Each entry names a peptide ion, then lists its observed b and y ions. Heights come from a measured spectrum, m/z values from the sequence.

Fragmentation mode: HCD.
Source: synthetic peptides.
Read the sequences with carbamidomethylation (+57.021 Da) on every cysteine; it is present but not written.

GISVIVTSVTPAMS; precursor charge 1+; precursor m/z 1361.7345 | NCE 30
171.113;88 = b2
237.090;159 = y2
258.145;208 = b3
357.213;920 = b4
405.180;1000 = y4
470.297;560 = b5
506.228;456 = y5
569.366;435 = b6
670.413;275 = b7
757.445;139 = b8
856.514;73 = b9
957.562;150 = b10

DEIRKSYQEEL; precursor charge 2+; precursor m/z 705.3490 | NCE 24
132.102;46 = y1
245.077;112 = b2
261.145;27 = y2
358.161;24 = b3
390.187;64 = y3
510.759;54 = b8++
514.262;61 = b4
518.246;52 = y4
526.772;14 = y8++
575.280;378 = b9++
583.314;348 = y9++
639.802;1000 = b10++
642.357;84 = b5
647.836;336 = y10++
681.309;27 = y5
729.389;67 = b6
892.452;103 = b7
896.436;29 = y7
1020.511;128 = b8
1052.537;20 = y8
1149.553;52 = b9

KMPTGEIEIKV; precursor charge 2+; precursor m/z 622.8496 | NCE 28
118.086;88 = y1
246.181;311 = y2
260.143;319 = b2
359.265;151 = y3
488.308;40 = y4
493.282;537 = y9++
558.802;92 = y10++
564.310;66 = b10++
601.392;27 = y5
644.307;25 = b6
757.391;47 = b7
787.456;43 = y7
886.434;233 = b8
888.504;66 = y8
985.556;1000 = y9
999.518;332 = b9
1116.597;131 = y10

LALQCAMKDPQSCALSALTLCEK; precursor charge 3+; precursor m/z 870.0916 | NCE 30
147.113;168 = y1
185.128;620 = b2
276.155;102 = y2
298.213;250 = b3
426.271;107 = b4
436.186;518 = y3
516.254;166 = b9++
549.270;315 = y4
564.781;56 = b10++
586.302;69 = b5
628.810;67 = b11++
650.318;514 = y5
672.326;66 = b12++
763.402;441 = y6
787.860;71 = b14++
789.387;193 = y14++
834.439;421 = y7
844.402;58 = b15++
916.474;78 = b8
921.471;1000 = y8
976.468;78 = y17++
1031.501;312 = b9
1034.555;497 = y9
1092.002;85 = y19++
1105.592;323 = y10
1256.613;138 = b11
1265.623;161 = y11
1352.655;201 = y12
1577.766;140 = y14